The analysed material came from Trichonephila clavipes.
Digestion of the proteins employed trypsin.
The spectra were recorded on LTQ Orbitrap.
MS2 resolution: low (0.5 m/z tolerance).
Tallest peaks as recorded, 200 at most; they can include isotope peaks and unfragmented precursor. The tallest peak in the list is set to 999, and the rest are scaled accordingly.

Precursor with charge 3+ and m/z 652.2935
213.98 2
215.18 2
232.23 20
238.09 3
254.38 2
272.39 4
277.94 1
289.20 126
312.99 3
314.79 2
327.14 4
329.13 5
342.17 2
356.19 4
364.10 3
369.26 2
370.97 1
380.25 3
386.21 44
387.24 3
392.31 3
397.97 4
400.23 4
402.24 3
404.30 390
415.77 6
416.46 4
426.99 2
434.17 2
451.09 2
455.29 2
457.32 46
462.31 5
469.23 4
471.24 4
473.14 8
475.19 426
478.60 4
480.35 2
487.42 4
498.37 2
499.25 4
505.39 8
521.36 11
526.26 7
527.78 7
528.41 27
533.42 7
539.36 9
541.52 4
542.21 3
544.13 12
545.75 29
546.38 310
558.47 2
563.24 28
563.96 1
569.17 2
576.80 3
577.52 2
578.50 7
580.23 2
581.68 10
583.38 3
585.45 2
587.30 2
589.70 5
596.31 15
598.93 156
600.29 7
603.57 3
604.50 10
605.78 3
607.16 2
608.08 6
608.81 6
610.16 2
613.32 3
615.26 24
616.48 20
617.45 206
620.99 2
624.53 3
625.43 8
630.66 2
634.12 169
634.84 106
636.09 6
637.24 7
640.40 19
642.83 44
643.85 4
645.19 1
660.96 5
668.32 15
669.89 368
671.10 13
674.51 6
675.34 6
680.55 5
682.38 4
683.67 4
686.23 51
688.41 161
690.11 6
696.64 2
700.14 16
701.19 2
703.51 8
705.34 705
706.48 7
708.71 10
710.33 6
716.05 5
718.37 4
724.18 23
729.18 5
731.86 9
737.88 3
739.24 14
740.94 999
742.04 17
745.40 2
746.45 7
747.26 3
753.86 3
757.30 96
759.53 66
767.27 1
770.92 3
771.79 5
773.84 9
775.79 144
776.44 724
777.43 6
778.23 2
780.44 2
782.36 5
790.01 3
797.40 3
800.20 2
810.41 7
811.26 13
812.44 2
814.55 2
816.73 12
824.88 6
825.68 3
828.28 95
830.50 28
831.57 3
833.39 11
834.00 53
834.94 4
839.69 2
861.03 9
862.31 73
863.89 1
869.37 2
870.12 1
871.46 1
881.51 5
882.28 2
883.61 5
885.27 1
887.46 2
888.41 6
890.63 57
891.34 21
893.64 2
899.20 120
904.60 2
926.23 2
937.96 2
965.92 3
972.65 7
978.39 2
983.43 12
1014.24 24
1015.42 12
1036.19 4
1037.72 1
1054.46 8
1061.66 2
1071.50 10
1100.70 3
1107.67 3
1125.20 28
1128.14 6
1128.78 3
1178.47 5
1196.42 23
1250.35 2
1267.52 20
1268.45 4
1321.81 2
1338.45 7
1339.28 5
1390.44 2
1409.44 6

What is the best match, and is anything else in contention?
GGYGGFGGGSDAAAAAAAAADGGR
Match confidence: very strong

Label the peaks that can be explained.
232.23 [y2], 289.20 [y3], 404.30 [y4], 475.19 [y5], 546.38 [y6], 617.45 [y7], 688.41 [y8], 759.53 [y9], 830.50 [y10], 563.24 [b14 2+], 1196.42 [b15], 598.93 [b15 2+], 634.12 [b16 2+], 669.89 [b17 2+], 705.34 [b18 2+], 740.94 [b19 2+], 776.44 [b20 2+], 834.00 [b21 2+], 891.34 [b23 2+], 386.21 [y4-H2O], 457.32 [y5-H2O], 642.83 [y16-H2O 2+], 387.24 [y4-H2O 13C], 831.57 [y10 13C]

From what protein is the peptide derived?
Major ampullate spidroin 3B variant 1 (MaSp3B1, A0A8X6WL15), residues 295 to 318.